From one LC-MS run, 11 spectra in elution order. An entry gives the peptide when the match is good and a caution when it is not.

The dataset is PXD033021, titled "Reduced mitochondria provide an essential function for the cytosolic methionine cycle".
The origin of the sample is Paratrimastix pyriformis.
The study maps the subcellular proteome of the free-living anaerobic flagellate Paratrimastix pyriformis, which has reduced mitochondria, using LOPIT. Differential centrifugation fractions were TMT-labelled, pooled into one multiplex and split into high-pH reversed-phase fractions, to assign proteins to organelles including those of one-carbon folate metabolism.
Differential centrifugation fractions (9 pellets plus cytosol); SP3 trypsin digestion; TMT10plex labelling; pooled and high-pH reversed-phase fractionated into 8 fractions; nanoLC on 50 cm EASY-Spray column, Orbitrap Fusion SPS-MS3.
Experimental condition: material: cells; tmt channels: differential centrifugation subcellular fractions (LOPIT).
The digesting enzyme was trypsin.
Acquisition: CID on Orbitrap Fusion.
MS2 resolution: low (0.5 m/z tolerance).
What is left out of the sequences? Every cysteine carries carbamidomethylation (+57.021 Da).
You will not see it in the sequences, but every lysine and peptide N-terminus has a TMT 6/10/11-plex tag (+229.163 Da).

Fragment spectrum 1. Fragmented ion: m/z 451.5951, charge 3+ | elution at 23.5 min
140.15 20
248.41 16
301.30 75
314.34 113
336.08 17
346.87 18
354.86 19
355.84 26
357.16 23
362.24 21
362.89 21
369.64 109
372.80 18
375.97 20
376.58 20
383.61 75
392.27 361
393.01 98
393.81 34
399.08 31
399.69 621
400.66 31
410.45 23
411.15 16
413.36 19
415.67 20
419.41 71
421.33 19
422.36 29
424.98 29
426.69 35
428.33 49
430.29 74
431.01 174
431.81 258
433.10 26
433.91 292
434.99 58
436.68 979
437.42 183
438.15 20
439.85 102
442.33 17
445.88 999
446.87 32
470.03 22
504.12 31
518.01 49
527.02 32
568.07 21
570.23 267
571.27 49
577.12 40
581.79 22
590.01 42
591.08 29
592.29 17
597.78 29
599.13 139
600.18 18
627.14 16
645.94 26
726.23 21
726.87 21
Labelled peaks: -
Likeliest peptide: none found
Neutral mass: 1351.763 Da

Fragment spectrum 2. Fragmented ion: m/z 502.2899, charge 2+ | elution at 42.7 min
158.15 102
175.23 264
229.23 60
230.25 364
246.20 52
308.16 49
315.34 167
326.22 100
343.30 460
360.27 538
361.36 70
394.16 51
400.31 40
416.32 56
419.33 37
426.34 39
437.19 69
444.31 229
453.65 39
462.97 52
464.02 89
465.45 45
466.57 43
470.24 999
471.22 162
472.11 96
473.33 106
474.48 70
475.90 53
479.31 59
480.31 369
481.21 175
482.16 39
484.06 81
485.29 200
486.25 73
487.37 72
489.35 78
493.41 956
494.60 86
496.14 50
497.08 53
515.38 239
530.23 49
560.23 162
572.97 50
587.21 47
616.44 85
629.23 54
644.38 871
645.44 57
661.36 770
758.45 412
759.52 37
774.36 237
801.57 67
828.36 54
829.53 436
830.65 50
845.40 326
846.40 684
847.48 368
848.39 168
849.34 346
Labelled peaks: 493.41 precursor-H2O(2+), 644.38 b4, 661.36 y6, 360.27 y3, 343.30 b1, 829.53 b6, 758.45 b5, 175.23 y1, 515.38 b3, 444.31 b2, 315.34 a1, 560.23 y5, 158.15 y1-NH3, 616.44 a4, 489.35 y4, 361.36 y3 13C, 229.23 y2-NH3, 645.44 b4 13C, 416.32 a2, 246.20 y2, 830.65 b6 13C, 426.34 b2-H2O, 759.52 b5 13C
Likeliest peptide: LTAENAR
Confidence: 95%
Mass error: -0.8 ppm | Intensity explained: 50% | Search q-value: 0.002 | Neutral mass: 1002.565 Da

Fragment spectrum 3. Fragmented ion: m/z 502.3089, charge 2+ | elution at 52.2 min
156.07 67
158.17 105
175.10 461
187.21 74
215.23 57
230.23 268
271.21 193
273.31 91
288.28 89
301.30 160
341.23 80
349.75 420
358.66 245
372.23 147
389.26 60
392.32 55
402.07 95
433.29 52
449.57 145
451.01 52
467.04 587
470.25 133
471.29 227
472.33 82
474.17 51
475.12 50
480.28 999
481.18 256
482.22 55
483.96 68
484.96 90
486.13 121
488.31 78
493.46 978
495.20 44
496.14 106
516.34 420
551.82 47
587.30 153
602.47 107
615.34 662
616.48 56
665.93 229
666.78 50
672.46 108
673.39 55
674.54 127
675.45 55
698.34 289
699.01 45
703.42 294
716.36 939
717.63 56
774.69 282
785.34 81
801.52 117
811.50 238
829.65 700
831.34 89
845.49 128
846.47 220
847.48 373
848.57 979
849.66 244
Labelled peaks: 493.46 precursor-H2O(2+), 716.36 b5, 829.65 b6, 615.34 b4, 175.10 y1, 516.34 b3, 703.42 y6, 698.34 b5-H2O, 811.50 b6-H2O, 471.29 y4-NH3, 271.21 y2-NH3, 301.30 b1, 372.23 y3-NH3, 801.52 a6, 602.47 y5, 273.31 a1, 288.28 y2, 472.33 y4-NH3 13C, 389.26 y3, 616.48 b4 13C
Likeliest peptide: ATNVTLR
Confidence: 95%
Mass error: +0.8 ppm | Intensity explained: 45% | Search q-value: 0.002 | Protein match: Translation initiation factor eIF2B subunit gamma (PAPYR_3727, A0ABQ8ULD3) | Neutral mass: 1002.603 Da

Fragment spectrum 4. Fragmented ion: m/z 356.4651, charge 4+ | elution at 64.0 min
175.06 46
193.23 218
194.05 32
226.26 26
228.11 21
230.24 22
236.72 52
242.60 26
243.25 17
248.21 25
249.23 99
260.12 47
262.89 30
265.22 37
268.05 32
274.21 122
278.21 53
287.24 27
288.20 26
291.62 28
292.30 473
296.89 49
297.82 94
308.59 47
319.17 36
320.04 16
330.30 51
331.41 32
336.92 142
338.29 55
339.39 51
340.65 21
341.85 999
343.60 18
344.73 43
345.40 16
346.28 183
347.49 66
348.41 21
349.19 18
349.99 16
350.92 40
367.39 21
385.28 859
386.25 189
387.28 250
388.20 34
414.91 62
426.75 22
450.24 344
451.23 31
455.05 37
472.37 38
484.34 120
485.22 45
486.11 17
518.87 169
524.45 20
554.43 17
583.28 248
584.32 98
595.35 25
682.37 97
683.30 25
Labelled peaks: 450.24 b6(2+), 387.28 y3, 346.28 b7(3+), 518.87 b7(2+), 274.21 y2, 484.34 b2-NH3, 175.06 y1, 485.22 b2-NH3 13C, 388.20 y3 13C, 595.35 y5, 524.45 y4
Likeliest peptide: DRDIVAHLVR
Confidence: 95%
Mass error: +0.5 ppm | Intensity explained: 22% | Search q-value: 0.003 | Protein match: Kinesin-associated protein 3 (PAPYR_283, A0ABQ8UZ41) | Neutral mass: 1421.831 Da

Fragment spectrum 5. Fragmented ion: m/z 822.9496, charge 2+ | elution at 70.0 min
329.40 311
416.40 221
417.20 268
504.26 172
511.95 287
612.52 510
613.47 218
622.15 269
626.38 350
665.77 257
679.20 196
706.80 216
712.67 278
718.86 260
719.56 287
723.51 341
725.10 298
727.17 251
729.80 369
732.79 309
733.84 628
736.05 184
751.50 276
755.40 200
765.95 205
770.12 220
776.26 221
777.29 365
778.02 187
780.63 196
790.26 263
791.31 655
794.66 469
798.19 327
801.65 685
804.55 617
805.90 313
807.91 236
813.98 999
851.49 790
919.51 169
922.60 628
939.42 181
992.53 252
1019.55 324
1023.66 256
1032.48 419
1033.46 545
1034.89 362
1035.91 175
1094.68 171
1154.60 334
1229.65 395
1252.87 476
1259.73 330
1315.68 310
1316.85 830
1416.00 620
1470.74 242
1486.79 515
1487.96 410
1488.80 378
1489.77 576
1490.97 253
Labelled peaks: 813.98 precursor-H2O(2+), 851.49 y9, 922.60 y10, 1252.87 y14, 794.66 b6, 626.38 y6, 723.51 b5, 1019.55 b9, 1023.66 y11, 1470.74 b14, 1094.68 y12
Likeliest peptide: YGTATAPGAPVAPSR
Confidence: 95%
Mass error: +0.8 ppm | Intensity explained: 22% | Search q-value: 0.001 | Protein match: FKBP12-associated protein 1 (PAPYR_4190, A0ABQ8UKQ5) | Neutral mass: 1643.885 Da

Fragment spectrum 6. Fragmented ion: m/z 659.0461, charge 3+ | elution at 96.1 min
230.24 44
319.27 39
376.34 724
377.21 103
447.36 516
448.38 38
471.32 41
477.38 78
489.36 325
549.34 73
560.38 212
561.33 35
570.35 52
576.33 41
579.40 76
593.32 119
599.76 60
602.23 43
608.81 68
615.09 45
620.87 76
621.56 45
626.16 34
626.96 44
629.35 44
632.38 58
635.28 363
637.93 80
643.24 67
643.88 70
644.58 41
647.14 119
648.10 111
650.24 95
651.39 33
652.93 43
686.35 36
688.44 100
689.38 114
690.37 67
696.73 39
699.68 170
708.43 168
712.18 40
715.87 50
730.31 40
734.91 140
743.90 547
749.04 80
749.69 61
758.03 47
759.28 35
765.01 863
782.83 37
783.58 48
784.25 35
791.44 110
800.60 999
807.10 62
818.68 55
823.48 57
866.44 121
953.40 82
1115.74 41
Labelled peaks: 800.60 b13(2+), 765.01 b12(2+), 376.34 y1, 447.36 y2, 635.28 b10-H2O(2+), 560.38 y3, 699.68 b11-H2O(2+), 708.43 b11(2+), 791.44 b13-H2O(2+), 377.21 y1 13C, 688.44 y4, 608.81 b9(2+), 644.58 b10(2+), 1115.74 b8, 448.38 y2 13C, 561.33 y3 13C
Likeliest peptide: SEQQVNSLTAQLAK
Confidence: 90%
Mass error: +0.7 ppm | Intensity explained: 55% | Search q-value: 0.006 | Protein match: Uncharacterized protein (PAPYR_11871, A0ABQ8U8E3) | Neutral mass: 1974.116 Da

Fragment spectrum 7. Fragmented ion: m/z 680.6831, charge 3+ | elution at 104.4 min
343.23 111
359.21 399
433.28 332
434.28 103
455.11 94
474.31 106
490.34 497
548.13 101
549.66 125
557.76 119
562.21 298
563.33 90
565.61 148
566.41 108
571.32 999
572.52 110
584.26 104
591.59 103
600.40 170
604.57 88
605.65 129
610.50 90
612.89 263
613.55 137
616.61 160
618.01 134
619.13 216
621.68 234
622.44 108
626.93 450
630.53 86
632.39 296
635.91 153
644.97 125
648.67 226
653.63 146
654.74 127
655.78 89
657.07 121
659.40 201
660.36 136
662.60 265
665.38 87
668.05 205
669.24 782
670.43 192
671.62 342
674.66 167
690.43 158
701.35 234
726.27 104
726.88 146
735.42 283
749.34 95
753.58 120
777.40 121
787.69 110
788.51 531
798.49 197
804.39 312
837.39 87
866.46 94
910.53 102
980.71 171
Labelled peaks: 571.32 y5, 788.51 b5, 490.34 b2, 626.93 y11(2+), 359.21 y3, 735.42 b11(2+), 701.35 b4, 798.49 y7, 343.23 b1, 474.31 y4
Likeliest peptide: LFPNSPNDQLNPDPSR
Confidence: 98%
Mass error: -0.0 ppm | Intensity explained: 30% | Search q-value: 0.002 | Protein match: Membrane-bound O-acyltransferase family MBOAT protein (PAPYR_2729, A0ABQ8UVV3) | Neutral mass: 2039.027 Da

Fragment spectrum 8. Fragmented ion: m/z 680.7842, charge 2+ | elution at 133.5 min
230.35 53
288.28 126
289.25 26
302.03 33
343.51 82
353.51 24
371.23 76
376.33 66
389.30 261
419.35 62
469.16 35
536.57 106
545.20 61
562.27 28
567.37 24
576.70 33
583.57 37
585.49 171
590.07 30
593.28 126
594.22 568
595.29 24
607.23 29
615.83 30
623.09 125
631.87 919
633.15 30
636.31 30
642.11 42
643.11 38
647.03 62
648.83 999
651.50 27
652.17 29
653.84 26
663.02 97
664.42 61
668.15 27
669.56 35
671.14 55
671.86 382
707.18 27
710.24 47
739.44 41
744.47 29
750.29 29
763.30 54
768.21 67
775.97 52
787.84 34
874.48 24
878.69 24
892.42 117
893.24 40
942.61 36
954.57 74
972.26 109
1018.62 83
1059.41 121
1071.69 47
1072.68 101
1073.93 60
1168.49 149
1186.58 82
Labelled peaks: -
Likeliest peptide: not identified
Neutral mass: 1359.554 Da

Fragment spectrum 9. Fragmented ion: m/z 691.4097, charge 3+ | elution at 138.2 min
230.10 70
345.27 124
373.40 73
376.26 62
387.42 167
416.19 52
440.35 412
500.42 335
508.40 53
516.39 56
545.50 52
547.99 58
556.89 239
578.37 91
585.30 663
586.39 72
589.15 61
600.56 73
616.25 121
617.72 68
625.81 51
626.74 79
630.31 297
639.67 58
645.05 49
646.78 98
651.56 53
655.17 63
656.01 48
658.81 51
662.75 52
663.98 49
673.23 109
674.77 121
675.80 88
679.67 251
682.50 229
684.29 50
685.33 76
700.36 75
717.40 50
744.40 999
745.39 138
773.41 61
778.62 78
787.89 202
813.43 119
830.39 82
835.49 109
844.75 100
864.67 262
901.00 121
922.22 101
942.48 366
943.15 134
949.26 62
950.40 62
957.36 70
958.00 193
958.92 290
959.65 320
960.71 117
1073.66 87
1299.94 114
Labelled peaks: 744.40 b9(2+), 585.30 y5, 500.42 b5(2+), 630.31 b7(2+), 864.67 y13(2+), 556.89 b6(2+), 682.50 y6-H2O, 787.89 b10(2+), 387.42 b3(2+), 345.27 b1, 901.00 b12(2+), 813.43 y7, 1299.94 y11, 835.49 b11-H2O(2+), 844.75 b11(2+), 1073.66 y9, 700.36 y6, 586.39 y5 13C, 773.41 b3, 416.19 b2
Likeliest peptide: DAKPELFLDSLLPR
Confidence: 99%
Mass error: -0.5 ppm | Intensity explained: 49% | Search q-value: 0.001 | Protein match: DNA-dependent protein kinase catalytic subunit (PAPYR_1874, A0ABQ8USC9) | Neutral mass: 2071.207 Da

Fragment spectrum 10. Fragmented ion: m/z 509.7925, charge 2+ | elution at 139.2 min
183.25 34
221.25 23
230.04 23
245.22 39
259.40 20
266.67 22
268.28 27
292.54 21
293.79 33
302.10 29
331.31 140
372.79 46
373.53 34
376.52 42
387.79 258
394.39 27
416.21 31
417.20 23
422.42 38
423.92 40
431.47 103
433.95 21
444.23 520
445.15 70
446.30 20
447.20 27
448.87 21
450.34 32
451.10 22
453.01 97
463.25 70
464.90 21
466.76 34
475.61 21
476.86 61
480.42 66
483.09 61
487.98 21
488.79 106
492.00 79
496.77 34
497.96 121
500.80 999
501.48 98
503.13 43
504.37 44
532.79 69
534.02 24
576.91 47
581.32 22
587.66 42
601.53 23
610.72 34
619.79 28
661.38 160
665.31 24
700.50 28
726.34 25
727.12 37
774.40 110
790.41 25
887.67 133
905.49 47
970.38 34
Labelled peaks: -
Likeliest peptide: no confident match
Neutral mass: 1017.570 Da

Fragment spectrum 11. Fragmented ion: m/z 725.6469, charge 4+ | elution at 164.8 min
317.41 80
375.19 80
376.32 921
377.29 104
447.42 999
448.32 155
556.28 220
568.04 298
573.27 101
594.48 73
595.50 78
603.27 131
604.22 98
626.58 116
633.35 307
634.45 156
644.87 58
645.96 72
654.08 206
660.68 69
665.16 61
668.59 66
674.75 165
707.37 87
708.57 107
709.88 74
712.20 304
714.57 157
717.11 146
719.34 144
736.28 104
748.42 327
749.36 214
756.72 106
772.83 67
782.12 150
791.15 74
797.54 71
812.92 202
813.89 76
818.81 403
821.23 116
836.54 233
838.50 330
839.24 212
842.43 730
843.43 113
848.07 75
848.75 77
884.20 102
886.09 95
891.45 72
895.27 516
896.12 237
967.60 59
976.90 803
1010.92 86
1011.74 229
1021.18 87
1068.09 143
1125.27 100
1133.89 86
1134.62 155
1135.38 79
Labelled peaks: -
Likeliest peptide: none found
Neutral mass: 2898.558 Da